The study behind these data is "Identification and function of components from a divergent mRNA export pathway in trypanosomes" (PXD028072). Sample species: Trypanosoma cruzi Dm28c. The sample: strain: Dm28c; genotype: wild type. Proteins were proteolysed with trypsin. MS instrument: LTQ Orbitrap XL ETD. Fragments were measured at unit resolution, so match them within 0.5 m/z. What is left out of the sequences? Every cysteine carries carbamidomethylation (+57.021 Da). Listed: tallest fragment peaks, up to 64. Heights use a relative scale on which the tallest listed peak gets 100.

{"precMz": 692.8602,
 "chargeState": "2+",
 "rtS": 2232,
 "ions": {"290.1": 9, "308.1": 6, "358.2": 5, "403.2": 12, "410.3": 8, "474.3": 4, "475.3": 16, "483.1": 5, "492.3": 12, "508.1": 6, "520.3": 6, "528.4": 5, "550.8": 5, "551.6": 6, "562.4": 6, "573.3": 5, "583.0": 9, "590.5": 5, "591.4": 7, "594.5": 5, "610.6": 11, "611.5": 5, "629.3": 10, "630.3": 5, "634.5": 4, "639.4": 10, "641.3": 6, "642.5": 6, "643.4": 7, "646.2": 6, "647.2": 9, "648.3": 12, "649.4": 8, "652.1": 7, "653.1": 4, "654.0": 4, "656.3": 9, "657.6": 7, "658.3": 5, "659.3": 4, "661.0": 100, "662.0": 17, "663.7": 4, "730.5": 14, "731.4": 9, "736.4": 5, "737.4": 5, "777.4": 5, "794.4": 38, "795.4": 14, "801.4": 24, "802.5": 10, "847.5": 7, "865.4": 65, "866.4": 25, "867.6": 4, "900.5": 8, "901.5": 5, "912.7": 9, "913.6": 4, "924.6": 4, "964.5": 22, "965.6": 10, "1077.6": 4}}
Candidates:
1) GYSLVAGM(+15.99)DSLKK (99%)
PTMs: oxidation on M8
Error: -0.7 ppm
Matched intensity: 38%
From protein: Tricarboxylate carrier (TCDM_06214, V5BCG0)
Taxon: Trypanosoma cruzi
Precursor neutral mass: 1383.706 Da
Order not fixed by the main ion series: G1-Y2, S10-K13
Fragment ions: y8 (865.4), y7 (794.4), y8 13C (866.4), y9 (964.5), y4 (475.3), b7 (648.3), b4-H2O (403.2), a5 (492.3), y9 13C (965.6), b3-H2O (290.1), y11++ (583.0), b6 (591.4), y8-H2O (847.5), b5 (520.3), b3 (308.1), y5 (590.5), y10 (1077.6)